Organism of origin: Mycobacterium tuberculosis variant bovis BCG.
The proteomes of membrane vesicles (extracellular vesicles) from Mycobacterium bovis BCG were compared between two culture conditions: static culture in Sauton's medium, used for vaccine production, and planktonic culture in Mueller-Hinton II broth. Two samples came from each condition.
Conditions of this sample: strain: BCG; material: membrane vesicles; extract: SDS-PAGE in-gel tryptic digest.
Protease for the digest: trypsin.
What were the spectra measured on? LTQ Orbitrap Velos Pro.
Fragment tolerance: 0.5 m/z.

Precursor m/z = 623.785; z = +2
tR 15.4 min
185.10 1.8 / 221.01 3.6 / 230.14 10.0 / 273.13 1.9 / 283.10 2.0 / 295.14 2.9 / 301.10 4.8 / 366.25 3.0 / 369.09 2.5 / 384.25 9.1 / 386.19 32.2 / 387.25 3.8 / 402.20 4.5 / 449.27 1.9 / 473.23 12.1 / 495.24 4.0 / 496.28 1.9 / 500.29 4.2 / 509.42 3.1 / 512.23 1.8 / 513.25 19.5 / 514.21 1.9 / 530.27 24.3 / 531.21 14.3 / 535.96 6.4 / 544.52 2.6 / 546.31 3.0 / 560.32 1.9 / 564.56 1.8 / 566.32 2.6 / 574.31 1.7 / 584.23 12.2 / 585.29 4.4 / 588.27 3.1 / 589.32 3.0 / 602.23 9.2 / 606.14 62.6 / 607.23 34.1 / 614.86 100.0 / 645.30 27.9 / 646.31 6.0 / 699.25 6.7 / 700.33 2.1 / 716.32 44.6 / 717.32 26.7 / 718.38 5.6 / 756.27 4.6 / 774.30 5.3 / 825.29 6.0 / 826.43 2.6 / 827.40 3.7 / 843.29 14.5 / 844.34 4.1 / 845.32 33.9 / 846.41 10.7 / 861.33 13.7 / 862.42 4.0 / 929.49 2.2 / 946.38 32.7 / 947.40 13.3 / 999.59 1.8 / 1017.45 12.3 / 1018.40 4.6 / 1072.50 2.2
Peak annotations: 230.14 -> b3; 283.10 -> b4-H2O; 301.10 -> b4; 369.09 -> y3-NH3; 384.25 -> b5-H2O; 386.19 -> y3; 387.25 -> y3 iso1; 402.20 -> b5; 473.23 -> y4; 512.23 -> y5-H2O; 513.25 -> b6-H2O or y5-NH3; 530.27 -> y5; 584.23 -> b7-H2O; 602.23 -> b7; 614.86 -> prec-H2O²⁺; 645.30 -> y6; 646.31 -> y6 iso1; 716.32 -> y7; 717.32 -> b8; 718.38 -> b8 iso1; 756.27 -> b9-H2O; 774.30 -> b9; 827.40 -> y8-H2O; 843.29 -> b10-H2O; 845.32 -> y8; 846.41 -> y8 iso1; 861.33 -> b10; 862.42 -> b10 iso1; 946.38 -> y9; 947.40 -> y9 iso1; 1017.45 -> y10; 1018.40 -> y10 iso1; 1072.50 -> b12
Interpretation: TGAATEADGSPNR
Probability correct: 99%
Mods: none
Monoisotopic mass: 1245.5586 Da
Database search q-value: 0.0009
Taxon: Mycobacterium tuberculosis
Neutral mass: 1245.555 Da